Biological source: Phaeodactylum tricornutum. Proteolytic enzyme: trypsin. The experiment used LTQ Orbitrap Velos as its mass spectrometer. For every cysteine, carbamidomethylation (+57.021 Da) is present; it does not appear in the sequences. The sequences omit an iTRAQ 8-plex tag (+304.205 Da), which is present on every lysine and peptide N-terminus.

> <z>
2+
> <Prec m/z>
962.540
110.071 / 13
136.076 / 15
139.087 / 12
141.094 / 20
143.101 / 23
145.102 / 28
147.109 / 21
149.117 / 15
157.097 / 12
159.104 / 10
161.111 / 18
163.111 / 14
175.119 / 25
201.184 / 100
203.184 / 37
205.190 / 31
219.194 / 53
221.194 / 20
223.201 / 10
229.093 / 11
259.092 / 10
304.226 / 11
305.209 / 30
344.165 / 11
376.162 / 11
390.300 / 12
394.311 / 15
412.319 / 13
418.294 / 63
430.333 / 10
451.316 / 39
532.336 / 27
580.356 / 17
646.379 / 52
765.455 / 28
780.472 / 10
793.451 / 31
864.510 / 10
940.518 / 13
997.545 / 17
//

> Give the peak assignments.
m/z 305.209: tag ion
m/z 376.162: int(NNF)
m/z 390.300: a1
m/z 418.294: b1
m/z 451.316: y1
m/z 532.336: b2
m/z 580.356: y2
m/z 646.379: b3
m/z 765.455: a4
m/z 780.472: y4
m/z 793.451: b4
m/z 940.518: b5
m/z 997.545: b6

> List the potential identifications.
LNNFFGFSIEK
Chance of being right: 0.99